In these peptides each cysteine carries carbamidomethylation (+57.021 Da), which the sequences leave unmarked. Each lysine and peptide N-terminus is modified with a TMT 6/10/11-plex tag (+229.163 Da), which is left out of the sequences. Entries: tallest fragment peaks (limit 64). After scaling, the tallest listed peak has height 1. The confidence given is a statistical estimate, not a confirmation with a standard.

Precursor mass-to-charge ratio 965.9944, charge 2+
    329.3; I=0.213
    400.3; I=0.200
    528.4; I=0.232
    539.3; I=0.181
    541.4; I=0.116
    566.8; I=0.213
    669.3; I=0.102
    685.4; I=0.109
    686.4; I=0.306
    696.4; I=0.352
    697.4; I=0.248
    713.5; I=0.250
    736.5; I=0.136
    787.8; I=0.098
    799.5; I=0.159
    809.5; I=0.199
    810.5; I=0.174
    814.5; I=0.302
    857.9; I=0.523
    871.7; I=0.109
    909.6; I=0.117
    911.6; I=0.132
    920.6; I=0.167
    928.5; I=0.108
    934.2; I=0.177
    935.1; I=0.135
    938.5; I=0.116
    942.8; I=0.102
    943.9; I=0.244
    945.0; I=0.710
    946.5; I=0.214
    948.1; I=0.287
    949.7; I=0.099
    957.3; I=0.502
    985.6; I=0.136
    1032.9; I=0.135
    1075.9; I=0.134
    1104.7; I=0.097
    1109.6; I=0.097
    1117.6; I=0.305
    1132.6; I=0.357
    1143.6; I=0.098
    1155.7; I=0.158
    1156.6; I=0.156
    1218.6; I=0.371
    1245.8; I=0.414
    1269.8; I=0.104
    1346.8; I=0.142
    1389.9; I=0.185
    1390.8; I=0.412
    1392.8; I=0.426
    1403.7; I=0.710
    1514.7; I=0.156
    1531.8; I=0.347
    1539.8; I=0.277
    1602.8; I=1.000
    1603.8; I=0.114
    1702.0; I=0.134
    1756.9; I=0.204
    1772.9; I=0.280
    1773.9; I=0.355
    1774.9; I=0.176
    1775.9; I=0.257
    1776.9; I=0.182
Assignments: 539.3 [y4], 686.4 [y5 +F], 799.5 [y6 +L], 946.5 [y7 +F], 1117.6 [y9 +GN], 1218.6 [y10 +T], 1346.8 [y11 +Q], 1403.7 [y12 +G], 1531.8 [y13 +Q], 1602.8 [y14 +A], 329.3 [b1 +V], 400.3 [b2 +A], 528.4 [b3 +Q], 713.5 [b5 +GQ], 814.5 [b6 +T], 985.6 [b8 +GN], 1132.6 [b9 +F], 1245.8 [b10 +L], 1392.8 [b11 +F], 1539.8 [b12 +F], 1756.9 [b14 +GC], 669.3 [y5-NH3], 928.5 [y7-H2O], 1514.7 [y13-NH3], 696.4 [b5-NH3], 685.4 [a5], 1104.7 [a9], 957.3 [prec-H2O++], 1603.8 [y14 isotope]
Match: VAQGQTGNFLFFGCR - secure
PTMs: only the fixed ones; Matched intensity: 54%; Protein: NADPH-dependent diflavin oxidoreductase 1 (NDOR1, Q9UHB4); Position in protein: 473-487; Organism: Homo sapiens; Precursor neutral mass: 1929.974 Da

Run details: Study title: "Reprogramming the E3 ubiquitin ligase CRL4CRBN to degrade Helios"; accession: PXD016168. The sample comes from Homo sapiens. Recorded for this sample: run type: fraction series; strain: Jurkat; material: cells; health: T-cell acute lymphoblastic leukemia cell line; time: 4 hours; tmt channels: vehicle (DMSO) x3, ALV1 1 µM, ALV2 1 µM; fraction: 23. Protease for the digest: trypsin. Acquired on Orbitrap Fusion Lumos with CID. Fragment masses are of low resolution, good to about 0.5 m/z.